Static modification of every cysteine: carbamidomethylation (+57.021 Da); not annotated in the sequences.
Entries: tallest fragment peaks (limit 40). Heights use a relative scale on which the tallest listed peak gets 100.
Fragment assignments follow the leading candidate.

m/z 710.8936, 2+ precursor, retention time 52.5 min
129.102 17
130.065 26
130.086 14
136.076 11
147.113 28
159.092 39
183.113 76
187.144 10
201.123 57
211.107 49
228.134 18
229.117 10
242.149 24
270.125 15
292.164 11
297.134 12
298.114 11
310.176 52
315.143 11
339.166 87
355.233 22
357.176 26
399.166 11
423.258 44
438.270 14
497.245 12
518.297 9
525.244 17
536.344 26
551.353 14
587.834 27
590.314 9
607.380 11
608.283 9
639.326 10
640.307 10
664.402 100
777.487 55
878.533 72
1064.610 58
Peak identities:
m/z 147.113: y1 +K
m/z 310.176: y2 +Y
m/z 423.258: y3 +L
m/z 536.344: y4 +I
m/z 607.380: y5 +A
m/z 664.402: y6 +G
m/z 777.487: y7 +L
m/z 878.533: y8 +T
m/z 1064.610: y9 +W
m/z 229.117: b2 +EV
m/z 357.176: b3 +Q
m/z 129.102: y1-H2O
m/z 130.086: y1-NH3
m/z 292.164: y2-H2O
m/z 587.834: y10-H2O²⁺
m/z 211.107: b2-H2O
m/z 339.166: b3-H2O
m/z 525.244: b4-H2O
m/z 201.123: a2
m/z 228.134: VQ internal
m/z 242.149: LGA internal
m/z 315.143: QW internal
m/z 355.233: LGAI internal
m/z 136.076: immonium Y
m/z 159.092: immonium W
Ranked matches:
1. EVQWTLGAILYK, probability 99%
Modifications: none | Calculated monoisotopic mass: 1419.7762 Da | Precursor mass error: -2.5 ppm | Bonds covered: 10 of 11 | Protein's organism: Homo sapiens | Neutral mass: 1419.773 Da

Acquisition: The sample comes from Homo sapiens. Proteins were cut into peptides with trypsin. Fragmentation was carried out by HCD.